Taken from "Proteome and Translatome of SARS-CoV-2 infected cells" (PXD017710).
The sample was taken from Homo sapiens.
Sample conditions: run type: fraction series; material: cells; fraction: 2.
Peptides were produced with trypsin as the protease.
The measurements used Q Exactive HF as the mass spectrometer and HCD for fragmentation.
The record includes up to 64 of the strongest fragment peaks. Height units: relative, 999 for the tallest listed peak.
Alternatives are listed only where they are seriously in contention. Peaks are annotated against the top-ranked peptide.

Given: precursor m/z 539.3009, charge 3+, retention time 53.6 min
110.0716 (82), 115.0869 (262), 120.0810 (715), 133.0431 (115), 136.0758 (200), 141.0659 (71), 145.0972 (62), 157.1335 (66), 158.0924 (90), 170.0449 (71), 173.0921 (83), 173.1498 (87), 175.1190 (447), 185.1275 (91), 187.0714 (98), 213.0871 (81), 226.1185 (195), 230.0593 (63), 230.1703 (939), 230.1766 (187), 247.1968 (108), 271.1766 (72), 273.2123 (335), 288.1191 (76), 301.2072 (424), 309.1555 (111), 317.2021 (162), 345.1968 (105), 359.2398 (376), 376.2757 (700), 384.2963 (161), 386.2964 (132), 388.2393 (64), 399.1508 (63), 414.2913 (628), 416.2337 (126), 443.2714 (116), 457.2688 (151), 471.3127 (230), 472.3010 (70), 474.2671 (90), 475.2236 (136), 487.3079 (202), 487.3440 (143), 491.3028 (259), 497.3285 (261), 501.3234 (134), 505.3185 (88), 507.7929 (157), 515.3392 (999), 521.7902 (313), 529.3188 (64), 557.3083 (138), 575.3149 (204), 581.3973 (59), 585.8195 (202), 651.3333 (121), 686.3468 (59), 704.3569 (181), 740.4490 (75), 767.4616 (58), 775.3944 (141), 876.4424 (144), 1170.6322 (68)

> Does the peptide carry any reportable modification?
Yes, the following: a TMT 6/10/11-plex tag on the N-terminus.

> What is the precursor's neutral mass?
Neutral mass: 1614.881 Da; formula: (m/z − 1.00728) × 3.

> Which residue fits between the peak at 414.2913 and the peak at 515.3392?
The gap is 101.0479, which matches threonine (T), residue mass 101.0477.

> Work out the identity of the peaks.
175.1190	y1 +R
359.2398	y3 +AI
474.2671	y4 +D
575.3149	y5 +T
704.3569	y6 +E
775.3944	y7 +A
876.4424	y8 +T
301.2072	b1 +(+229.16)-A
414.2913	b2 +L
515.3392	b3 +T
740.4490	b5 +PQ
158.0924	y1-17
271.1766	y2-17
557.3083	y5-18
686.3468	y6-18
497.3285	b3-18
273.2123	a1
386.2964	a2
487.3440	a3
288.1191	internal TDA
230.1703	whole tag

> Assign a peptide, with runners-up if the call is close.
(+229.16)-ALTPQTAETDAIR [firm, 99%]

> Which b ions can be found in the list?
b1, b2, b3 and b5.